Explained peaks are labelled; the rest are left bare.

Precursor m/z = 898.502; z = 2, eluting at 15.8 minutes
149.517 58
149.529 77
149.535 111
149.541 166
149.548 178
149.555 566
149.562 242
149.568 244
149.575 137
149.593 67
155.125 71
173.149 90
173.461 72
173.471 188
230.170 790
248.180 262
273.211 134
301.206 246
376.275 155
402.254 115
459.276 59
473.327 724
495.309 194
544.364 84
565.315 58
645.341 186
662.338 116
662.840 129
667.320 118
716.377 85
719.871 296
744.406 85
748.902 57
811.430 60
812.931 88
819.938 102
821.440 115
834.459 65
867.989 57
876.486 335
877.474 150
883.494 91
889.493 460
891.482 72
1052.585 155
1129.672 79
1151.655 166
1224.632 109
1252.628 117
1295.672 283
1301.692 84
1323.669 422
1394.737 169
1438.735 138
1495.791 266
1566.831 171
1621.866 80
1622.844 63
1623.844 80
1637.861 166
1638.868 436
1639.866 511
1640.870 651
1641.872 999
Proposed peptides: no peptide assigned

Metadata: organism=Thermochaetoides thermophila. Digestion enzyme: trypsin. Mass spectrometer: Q Exactive Plus. Fragmentation method: HCD.